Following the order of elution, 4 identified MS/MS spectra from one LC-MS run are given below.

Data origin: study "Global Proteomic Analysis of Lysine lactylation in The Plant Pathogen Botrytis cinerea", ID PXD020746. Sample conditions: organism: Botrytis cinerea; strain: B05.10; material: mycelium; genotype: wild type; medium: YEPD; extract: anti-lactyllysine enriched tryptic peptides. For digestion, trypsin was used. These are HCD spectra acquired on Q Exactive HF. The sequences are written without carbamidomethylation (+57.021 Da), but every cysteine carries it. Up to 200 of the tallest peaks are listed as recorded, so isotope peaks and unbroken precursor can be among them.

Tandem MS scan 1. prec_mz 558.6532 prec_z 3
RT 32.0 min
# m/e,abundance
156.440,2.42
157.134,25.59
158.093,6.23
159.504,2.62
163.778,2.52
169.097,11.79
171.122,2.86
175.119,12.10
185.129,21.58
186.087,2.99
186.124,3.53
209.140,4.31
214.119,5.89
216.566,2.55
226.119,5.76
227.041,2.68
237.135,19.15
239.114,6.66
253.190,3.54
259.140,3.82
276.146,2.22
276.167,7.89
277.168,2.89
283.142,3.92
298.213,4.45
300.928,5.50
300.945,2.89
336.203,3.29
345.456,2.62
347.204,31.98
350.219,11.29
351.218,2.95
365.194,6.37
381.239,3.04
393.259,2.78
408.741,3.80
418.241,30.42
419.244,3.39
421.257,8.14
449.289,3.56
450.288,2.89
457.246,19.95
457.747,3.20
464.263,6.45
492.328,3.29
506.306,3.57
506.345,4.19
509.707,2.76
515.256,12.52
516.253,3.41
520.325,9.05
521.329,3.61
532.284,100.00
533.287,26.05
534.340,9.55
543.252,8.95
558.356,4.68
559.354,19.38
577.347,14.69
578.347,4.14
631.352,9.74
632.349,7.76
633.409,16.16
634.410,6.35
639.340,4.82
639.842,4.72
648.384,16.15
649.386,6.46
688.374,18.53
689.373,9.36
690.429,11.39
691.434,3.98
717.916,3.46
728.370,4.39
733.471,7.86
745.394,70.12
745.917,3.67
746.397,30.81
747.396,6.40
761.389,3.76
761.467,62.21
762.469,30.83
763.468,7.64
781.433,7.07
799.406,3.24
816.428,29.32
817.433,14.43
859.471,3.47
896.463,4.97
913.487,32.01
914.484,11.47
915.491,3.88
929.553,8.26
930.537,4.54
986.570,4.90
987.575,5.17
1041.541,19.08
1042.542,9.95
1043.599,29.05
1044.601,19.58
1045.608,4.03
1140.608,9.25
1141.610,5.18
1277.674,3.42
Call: IAIVHVGAPAGGVNAATR
Confidence in the match: 0.99
Other candidates: none
Precursor error: +0.3 ppm
Peak assignments: a(2) (157.134) | y(1)-NH3 (158.093) | int AP (169.097) | y(1) (175.119) | b(2) (185.129) | int NA (186.087) | int VN-CO (186.124) | int VH-CO (209.140) | int VN (214.119) | int GAP (226.119) | int VH (237.135) | y(2)-NH3 (259.140) | y(2) (276.167) | y(2) iso1 (277.168) | int PAGG (283.142) | b(3) (298.213) | int VHV (336.203) | y(3) (347.204) | int IVH (350.219) | int HVGA (365.194) | b(8) 2+ (381.239) | y(4) (418.241) | y(4) iso1 (419.244) | int AIVH (421.257) | int IVHV (449.289) | y(10) 2+ (457.246) | y(10) 2+ iso1 (457.747) | a(5) (506.345) | y(5)-NH3 (515.256) | y(5) (532.284) | y(5) iso1 (533.287) | b(5) (534.340) | y(6) (631.352) | b(6) (633.409) | b(6) iso1 (634.410) | y(14) 2+ (639.340) | y(14) 2+ iso1 (639.842) | y(7) (688.374) | y(7) iso1 (689.373) | b(7) (690.429) | b(7) iso1 (691.434) | y(8)-NH3 (728.370) | a(8) (733.471) | y(8) (745.394) | y(8) iso1 (746.397) | y(8) iso2 (747.396) | b(8) (761.467) | b(8) iso1 (762.469) | b(8) iso2 (763.468) | y(9)-NH3 (799.406) | y(9) (816.428) | y(9) iso1 (817.433) | y(10)-NH3 (896.463) | y(10) (913.487) | y(10) iso1 (914.484) | y(10) iso2 (915.491) | b(10) (929.553) | b(11) (986.570) | b(11) iso1 (987.575) | y(12) (1041.541) | y(12) iso1 (1042.542) | b(12) (1043.599) | b(12) iso1 (1044.601) | b(12) iso2 (1045.608) | y(13) (1140.608) | y(13) iso1 (1141.610) | y(14) (1277.674)

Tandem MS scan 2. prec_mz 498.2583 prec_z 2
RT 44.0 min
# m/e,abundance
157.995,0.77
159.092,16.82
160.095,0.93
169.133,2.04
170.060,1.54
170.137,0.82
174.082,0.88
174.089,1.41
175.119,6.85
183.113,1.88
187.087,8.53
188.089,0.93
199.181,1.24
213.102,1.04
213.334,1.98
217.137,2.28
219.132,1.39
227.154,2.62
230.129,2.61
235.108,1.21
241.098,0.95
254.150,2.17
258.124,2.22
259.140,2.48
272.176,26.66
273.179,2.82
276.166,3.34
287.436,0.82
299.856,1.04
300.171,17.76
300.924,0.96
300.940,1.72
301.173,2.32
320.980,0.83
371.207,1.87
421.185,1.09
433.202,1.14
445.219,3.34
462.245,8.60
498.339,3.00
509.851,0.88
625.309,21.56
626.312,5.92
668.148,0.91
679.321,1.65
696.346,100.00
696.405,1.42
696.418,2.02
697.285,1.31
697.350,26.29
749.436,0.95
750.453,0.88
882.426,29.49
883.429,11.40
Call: IWAYWTR
Confidence in the match: 0.99
Other candidates: none
Precursor error: -0.4 ppm
Peak assignments: W immonium (159.092) | W immonium iso1 (160.095) | y(1) (175.119) | int WA-CO (230.129) | int AY (235.108) | int WA (258.124) | y(2)-NH3 (259.140) | a(2) (272.176) | a(2) iso1 (273.179) | y(2) (276.166) | b(2) (300.171) | b(2) iso1 (301.173) | b(3) (371.207) | int WAY (421.185) | y(6)-NH3 2+ (433.202) | y(3)-NH3 (445.219) | y(3) (462.245) | y(4) (625.309) | y(4) iso1 (626.312) | y(5)-NH3 (679.321) | y(5) (696.346) | y(6) (882.426) | y(6) iso1 (883.429)

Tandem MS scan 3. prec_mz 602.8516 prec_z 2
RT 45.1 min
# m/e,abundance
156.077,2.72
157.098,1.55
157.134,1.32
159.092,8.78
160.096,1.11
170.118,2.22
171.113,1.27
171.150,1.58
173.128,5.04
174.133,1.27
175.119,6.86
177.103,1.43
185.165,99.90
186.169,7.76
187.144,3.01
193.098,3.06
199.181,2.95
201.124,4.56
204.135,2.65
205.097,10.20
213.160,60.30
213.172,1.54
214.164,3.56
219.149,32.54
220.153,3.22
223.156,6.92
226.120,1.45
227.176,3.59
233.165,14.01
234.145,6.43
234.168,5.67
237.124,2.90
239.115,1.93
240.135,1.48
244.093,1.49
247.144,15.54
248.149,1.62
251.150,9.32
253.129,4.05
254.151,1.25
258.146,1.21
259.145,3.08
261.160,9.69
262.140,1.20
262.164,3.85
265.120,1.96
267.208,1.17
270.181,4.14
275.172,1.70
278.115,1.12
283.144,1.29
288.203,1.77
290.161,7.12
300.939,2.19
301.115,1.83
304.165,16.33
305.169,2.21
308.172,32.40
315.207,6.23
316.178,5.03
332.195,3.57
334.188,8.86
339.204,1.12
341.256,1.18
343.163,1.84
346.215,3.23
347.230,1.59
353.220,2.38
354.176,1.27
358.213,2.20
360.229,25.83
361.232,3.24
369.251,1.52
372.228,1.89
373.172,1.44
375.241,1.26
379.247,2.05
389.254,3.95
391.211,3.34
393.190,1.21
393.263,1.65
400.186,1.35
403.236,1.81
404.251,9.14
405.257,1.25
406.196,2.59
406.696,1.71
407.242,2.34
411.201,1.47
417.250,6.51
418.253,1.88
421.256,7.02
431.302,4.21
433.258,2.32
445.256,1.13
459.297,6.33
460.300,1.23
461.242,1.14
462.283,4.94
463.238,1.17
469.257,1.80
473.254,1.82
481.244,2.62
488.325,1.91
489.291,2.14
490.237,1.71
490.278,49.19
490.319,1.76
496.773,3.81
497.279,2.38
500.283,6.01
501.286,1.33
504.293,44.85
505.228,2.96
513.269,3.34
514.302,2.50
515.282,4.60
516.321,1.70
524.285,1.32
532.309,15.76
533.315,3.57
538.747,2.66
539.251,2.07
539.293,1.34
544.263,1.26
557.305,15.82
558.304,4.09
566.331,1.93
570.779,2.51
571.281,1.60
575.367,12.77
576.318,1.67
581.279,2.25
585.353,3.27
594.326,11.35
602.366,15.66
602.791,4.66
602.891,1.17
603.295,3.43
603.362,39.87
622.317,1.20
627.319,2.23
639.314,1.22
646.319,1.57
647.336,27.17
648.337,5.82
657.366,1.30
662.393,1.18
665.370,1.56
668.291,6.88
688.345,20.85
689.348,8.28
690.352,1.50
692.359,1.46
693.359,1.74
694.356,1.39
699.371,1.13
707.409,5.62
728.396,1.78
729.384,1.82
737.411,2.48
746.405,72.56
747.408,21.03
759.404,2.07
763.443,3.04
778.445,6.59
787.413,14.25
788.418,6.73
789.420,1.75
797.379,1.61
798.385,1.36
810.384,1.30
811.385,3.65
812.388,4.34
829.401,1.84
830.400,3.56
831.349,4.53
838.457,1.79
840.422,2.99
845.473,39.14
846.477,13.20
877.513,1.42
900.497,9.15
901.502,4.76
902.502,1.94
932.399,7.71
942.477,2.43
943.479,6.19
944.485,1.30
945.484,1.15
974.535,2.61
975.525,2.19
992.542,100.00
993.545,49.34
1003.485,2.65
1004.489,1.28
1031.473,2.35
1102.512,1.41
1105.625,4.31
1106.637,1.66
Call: VIFVVDQGLSK
Confidence in the match: 0.99
Other candidates: none
Precursor error: +1.9 ppm
Peak assignments: int GL (171.113) | int LS-CO (173.128) | int LS-CO iso1 (174.133) | a(2) (185.165) | a(2) iso1 (186.169) | int LS (201.124) | b(2) (213.160) | b(2) iso1 (214.164) | int FV-CO (219.149) | int FV-CO iso1 (220.153) | int IF-CO (233.165) | y(2) (234.145) | int IF-CO iso1 (234.168) | int DQ (244.093) | int FV (247.144) | int FV iso1 (248.149) | y(5)-NH3 2+ (258.146) | int IF (261.160) | int IF iso1 (262.164) | int DQG (301.115) | int VDQ (343.163) | int FVV (346.215) | y(3) (347.230) | b(3) (360.229) | b(3) iso1 (361.232) | y(4) (404.251) | y(4) iso1 (405.257) | a(4) (431.302) | b(4) (459.297) | b(4) iso1 (460.300) | int FVVD (461.242) | y(9) 2+ (496.773) | y(9) 2+ iso1 (497.279) | y(5)-H2O (514.302) | y(5)-NH3 (515.282) | y(5) (532.309) | y(5) iso1 (533.315) | y(6) (647.336) | y(6) iso1 (648.337) | y(7)-H2O (728.396) | y(7)-NH3 (729.384) | y(7) (746.405) | y(7) iso1 (747.408) | y(8) (845.473) | y(8) iso1 (846.477) | y(9)-H2O (974.535) | y(9) (992.542) | y(9) iso1 (993.545) | y(10) (1105.625) | y(10) iso1 (1106.637)
Probably co-isolated: HTELLIAVTYYNEDK, charge 3, m/z 603.64; its peaks: b(2) (239.115) | y(2) (262.140) | b(4) (481.244) | y(4) (505.228) | b(5) (594.326) | y(5) (668.291) | b(6) (707.409) | b(7) (778.445) | y(6) (831.349) | b(8) (877.513) | y(7) (932.399) | y(8) (1031.473) | y(9) (1102.512)

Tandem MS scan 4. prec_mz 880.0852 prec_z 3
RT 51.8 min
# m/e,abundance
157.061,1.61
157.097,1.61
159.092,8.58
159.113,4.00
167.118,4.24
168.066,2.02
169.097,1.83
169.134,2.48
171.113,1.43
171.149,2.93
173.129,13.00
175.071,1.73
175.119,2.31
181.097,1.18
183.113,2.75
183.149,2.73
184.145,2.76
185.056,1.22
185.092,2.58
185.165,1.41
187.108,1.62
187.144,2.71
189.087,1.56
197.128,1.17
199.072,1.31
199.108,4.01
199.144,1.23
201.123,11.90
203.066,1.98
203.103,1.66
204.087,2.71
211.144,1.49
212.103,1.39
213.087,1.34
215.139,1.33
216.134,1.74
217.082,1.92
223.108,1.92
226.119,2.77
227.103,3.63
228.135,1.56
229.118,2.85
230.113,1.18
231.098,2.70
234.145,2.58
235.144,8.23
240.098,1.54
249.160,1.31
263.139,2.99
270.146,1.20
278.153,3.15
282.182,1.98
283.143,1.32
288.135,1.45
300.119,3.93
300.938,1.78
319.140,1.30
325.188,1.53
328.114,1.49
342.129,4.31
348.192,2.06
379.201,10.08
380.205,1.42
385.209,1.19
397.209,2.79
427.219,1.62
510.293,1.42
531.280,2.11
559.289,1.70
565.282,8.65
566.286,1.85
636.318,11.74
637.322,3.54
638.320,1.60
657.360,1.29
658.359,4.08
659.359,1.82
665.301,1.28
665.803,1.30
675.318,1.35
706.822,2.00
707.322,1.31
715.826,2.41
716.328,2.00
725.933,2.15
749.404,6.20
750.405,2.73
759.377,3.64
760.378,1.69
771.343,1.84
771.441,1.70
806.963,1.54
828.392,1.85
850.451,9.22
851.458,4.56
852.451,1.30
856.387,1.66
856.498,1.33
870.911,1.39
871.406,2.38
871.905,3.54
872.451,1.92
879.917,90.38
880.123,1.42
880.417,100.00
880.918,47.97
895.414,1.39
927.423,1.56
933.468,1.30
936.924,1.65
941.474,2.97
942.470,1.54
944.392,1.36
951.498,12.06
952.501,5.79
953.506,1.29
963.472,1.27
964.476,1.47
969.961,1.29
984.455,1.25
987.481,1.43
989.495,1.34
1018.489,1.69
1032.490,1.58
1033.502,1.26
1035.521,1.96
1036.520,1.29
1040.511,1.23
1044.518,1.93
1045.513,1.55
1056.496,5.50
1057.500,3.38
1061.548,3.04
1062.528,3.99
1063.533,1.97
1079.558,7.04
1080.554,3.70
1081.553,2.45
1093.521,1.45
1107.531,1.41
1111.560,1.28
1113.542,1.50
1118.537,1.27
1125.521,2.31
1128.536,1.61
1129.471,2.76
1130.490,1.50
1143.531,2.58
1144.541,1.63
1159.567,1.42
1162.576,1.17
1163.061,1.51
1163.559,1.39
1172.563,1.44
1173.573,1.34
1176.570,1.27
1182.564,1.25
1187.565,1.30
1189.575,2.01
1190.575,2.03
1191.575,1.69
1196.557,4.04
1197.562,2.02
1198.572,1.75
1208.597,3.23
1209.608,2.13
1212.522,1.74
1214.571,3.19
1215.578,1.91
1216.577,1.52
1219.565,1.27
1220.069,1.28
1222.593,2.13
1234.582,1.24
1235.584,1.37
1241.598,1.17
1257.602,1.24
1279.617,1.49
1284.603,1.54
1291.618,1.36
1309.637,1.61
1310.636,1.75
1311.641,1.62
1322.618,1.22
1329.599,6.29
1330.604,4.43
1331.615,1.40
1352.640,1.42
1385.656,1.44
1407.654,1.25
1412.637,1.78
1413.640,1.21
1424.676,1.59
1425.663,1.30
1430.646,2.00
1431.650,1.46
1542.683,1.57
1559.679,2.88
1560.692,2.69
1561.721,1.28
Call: TVFVEHDLDSADTEQTTIAWTMK
Confidence in the match: 0.99
Other candidates: none
Precursor error: +2.6 ppm
Peak assignments: W immonium (159.092) | a(2) (173.129) | int DS-CO (175.071) | y(3)-H2O 2+ (181.097) | b(2)-H2O (183.113) | int DS-H2O (185.056) | int TT-H2O (185.092) | int TI-CO (187.144) | int DT-CO (189.087) | int TI-H2O (197.128) | int DT-H2O (199.072) | b(2) (201.123) | int DS (203.066) | int TT (203.103) | int QT-H2O (212.103) | int TE-H2O (213.087) | int TI (215.139) | int DT (217.082) | int VE (229.118) | int QT (230.113) | int TE (231.098) | y(2) (278.153) | y(4) 2+ (283.143) | int WT (288.135) | b(3) (348.192) | y(3) (379.201) | y(3) iso1 (380.205) | y(9)-H2O 2+ (531.280) | y(4) (565.282) | y(4) iso1 (566.286) | y(5) (636.318) | y(5) iso1 (637.322) | y(5) iso2 (638.320) | b(12) 2+ (665.301) | b(12) 2+ iso1 (665.803) | b(13)-H2O 2+ (706.822) | b(13)-H2O 2+ iso1 (707.322) | b(13) 2+ (715.826) | b(13) 2+ iso1 (716.328) | y(6) (749.404) | y(6) iso1 (750.405) | b(14)-H2O 2+ (771.343) | b(7) (828.392) | y(7) (850.451) | y(7) iso1 (851.458) | b(8) (941.474) | b(8) iso1 (942.470) | y(8) (951.498) | y(8) iso1 (952.501) | y(8) iso2 (953.506) | b(9) (1056.496) | b(9) iso1 (1057.500) | y(9)-H2O (1061.548) | y(9)-NH3 (1062.528) | y(9)-NH3 iso1 (1063.533) | y(9) (1079.558) | y(9) iso1 (1080.554) | y(9) iso2 (1081.553) | b(10)-H2O (1125.521) | b(10) (1143.531) | b(10) iso1 (1144.541) | b(11)-H2O (1196.557) | b(11)-H2O iso1 (1197.562) | b(11)-H2O iso2 (1198.572) | y(10) (1208.597) | y(10) iso1 (1209.608) | b(11) (1214.571) | b(11) iso1 (1215.578) | b(11) iso2 (1216.577) | y(21) 2+ (1219.565) | y(21) 2+ iso1 (1220.069) | y(11) (1309.637) | y(11) iso1 (1310.636) | y(11) iso2 (1311.641) | b(12) (1329.599) | b(12) iso1 (1330.604) | b(12) iso2 (1331.615) | y(12)-NH3 (1407.654) | b(13)-H2O (1412.637) | b(13)-H2O iso1 (1413.640) | y(12) (1424.676) | b(13) (1430.646) | b(13) iso1 (1431.650) | b(14) (1559.679) | b(14) iso1 (1560.692)